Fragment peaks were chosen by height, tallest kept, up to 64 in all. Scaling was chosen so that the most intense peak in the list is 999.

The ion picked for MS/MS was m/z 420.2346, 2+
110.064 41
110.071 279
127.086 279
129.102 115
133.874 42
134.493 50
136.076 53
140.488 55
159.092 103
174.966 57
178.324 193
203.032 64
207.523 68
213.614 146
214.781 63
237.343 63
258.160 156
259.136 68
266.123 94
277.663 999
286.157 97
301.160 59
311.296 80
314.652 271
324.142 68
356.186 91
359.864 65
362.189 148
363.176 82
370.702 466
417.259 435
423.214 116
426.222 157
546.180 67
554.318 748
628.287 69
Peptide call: VWHGGRK, 0.75; alternatively something else, 0.25
Precursor neutral mass: 838.455 Da
Peaks accounted for: 417.259 y4+, 554.318 y5+, 277.663 y5++, 370.702 y6++, 286.157 b2+, 423.214 b3+, 129.102 y1-H2O+, 362.189 y6-NH3++, 258.160 a2+, 110.071 imm H, 159.092 imm W

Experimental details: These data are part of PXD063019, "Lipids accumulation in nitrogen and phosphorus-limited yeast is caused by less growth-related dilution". Species listed for the study: Yarrowia lipolytica and Rhodotorula toruloides. The sample: strain: IFO0880; material: cells; method: label-free data-dependent acquisition, Orbitrap Fusion Lumos. Enzyme: trypsin. Precursor fragmentation: HCD.